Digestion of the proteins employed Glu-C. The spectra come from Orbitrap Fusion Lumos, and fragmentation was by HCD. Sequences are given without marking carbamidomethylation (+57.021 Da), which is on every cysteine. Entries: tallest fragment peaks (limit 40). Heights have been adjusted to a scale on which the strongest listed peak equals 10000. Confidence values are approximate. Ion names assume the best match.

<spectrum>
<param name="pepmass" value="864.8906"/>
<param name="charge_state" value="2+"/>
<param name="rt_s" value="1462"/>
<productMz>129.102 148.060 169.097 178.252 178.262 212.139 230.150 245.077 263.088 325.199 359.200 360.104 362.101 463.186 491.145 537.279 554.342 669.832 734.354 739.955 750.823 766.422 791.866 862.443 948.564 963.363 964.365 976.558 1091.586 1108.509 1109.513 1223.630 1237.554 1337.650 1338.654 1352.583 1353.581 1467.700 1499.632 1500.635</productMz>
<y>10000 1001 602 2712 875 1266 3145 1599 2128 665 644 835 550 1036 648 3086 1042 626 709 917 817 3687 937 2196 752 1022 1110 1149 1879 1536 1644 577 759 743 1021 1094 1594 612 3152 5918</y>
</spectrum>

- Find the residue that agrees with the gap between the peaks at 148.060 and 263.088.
  The spacing comes out at 115.028. That corresponds to aspartate (D), residue mass 115.027.

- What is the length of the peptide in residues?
  15 residues long.

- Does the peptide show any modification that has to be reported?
  No, none to report.

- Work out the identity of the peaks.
  148.06 [y1] | 212.14 [b2-H2O] | 230.15 [b2] | 245.08 [y2-H2O] | 263.09 [y2] | 325.20 [internal-PAR] | 360.10 [internal-DED] | 362.10 [internal-DMD] | 491.15 [internal-DMDE] | 537.28 [internal-PARPD] | 554.34 [b5] | 766.42 [b7] | 948.56 [a9] | 963.36 [y8] | 964.37 [y8 isotope] | 976.56 [b9] | 1091.59 [b10] | 1337.65 [b12] | 1338.65 [b12 isotope] | 1499.63 [y13]

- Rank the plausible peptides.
  TKPARPDPIDMDEDE
Confidence in the match: 98%